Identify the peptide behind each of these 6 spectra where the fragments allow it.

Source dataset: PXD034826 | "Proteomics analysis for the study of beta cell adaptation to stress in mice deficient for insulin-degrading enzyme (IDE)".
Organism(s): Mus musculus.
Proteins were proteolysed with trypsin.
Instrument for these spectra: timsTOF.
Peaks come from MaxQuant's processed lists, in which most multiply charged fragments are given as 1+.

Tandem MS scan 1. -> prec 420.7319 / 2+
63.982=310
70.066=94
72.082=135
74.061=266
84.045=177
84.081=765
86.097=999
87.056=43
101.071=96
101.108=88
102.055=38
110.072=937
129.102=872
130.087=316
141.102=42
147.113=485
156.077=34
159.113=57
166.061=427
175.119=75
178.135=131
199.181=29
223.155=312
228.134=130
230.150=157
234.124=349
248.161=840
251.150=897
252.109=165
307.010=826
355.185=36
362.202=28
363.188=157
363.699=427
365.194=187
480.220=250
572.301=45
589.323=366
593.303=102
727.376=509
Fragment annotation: 147.113 is y1, 248.161 is y2, 363.188 is y3, 727.376 is y6, 251.150 is b2, 365.194 is b3, 593.303 is b5, 129.102 is y1-H2O, 130.087 is y1-NH3, 230.150 is y2-H2O, 572.301 is y5-H2O, 355.185 is y6-H2O^2+, 223.155 is a2, 228.134 is internal-NL, 252.109 is internal-HN, 480.220 is internal-HNLN(+0.98), 74.061 is T immonium, 84.081 is K-NH3 immonium, 86.097 is L/I immonium, 87.056 is N immonium, 101.108 is K immonium, 110.072 is H immonium
Leading candidate: LHNLN(+0.98)TK, probability 98%
Theoretical neutral mass: 839.4501 Da
Share of listed intensity explained: 70%
Cleavages seen: 6 of 6
Precursor neutral mass: 839.449 Da

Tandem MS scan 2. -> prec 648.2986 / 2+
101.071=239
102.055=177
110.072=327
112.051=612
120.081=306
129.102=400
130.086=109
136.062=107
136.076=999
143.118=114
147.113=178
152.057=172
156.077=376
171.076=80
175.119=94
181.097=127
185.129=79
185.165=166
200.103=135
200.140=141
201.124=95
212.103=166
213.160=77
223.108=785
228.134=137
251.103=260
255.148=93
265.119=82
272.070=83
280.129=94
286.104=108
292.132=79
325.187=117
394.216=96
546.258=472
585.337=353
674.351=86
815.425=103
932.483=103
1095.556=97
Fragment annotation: 546.258 is y5, 674.351 is y6, 251.103 is b2, 223.108 is a2, 101.071 is Q immonium, 102.055 is E immonium, 120.081 is F immonium, 136.076 is Y immonium
Leading candidate: SYENQKPPFDA, probability 65%
Precursor neutral mass: 1294.583 Da

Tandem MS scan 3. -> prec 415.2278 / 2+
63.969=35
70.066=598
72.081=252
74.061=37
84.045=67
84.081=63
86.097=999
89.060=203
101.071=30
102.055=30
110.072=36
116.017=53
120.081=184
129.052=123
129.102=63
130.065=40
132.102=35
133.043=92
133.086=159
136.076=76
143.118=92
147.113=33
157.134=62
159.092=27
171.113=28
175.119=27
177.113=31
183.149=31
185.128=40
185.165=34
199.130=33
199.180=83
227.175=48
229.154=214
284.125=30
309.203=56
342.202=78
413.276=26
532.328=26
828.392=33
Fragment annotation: -
Leading candidate: unknown
Precursor neutral mass: 828.441 Da

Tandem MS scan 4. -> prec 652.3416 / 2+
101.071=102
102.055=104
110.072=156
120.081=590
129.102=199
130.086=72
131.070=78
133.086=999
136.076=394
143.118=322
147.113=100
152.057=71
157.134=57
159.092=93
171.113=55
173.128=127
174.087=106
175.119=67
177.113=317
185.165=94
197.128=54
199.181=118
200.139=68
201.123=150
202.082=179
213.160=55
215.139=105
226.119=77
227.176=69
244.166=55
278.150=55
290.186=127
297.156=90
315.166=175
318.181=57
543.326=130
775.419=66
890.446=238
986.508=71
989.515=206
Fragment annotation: 147.113 is y1, 775.419 is y7, 890.446 is y8, 989.515 is y9, 202.082 is b2, 315.166 is b3, 129.102 is y1-H2O, 130.086 is y1-NH3, 297.156 is b3-H2O, 174.087 is a2, 102.055 is E immonium
Leading candidate: NSLVDSLDEALK, probability 90%
Theoretical neutral mass: 1302.6667 Da
Share of listed intensity explained: 25%
Cleavages seen: 5 of 11
Precursor neutral mass: 1302.669 Da
Termini: one end was not made by the enzyme

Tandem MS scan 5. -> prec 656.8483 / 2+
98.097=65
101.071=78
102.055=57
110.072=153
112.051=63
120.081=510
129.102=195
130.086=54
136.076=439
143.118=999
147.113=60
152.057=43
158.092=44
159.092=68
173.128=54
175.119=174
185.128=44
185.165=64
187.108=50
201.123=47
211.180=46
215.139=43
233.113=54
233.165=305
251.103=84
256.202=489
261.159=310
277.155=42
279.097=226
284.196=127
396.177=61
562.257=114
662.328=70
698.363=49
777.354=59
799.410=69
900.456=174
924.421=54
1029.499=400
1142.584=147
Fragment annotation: 175.119 is y1, 698.363 is y5, 799.410 is y6, 900.456 is y7, 1029.499 is y8, 1142.584 is y9, 284.196 is b2, 158.092 is y1-NH3, 143.118 is a1, 256.202 is a2, 101.071 is Q immonium, 102.055 is E immonium, 120.081 is F immonium
Leading candidate: (+57.02)-ILETTTFFQR, probability 85%
Theoretical neutral mass: 1311.6823 Da
Share of listed intensity explained: 54%
Cleavages seen: 6 of 9
Precursor neutral mass: 1311.682 Da

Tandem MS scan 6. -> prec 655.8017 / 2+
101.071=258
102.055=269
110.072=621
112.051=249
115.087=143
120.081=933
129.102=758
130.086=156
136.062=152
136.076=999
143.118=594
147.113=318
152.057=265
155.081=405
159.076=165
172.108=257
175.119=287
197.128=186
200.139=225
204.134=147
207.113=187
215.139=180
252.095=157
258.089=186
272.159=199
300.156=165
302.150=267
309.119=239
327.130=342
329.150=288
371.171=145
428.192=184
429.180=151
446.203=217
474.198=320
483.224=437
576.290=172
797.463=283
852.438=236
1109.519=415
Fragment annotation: 175.119 is y1, 576.290 is y5, 852.438 is y7, 1109.519 is y9, 136.076 is Y immonium
Leading candidate: NSPC(+57.02)YITGWGR, probability 65%
Precursor neutral mass: 1309.589 Da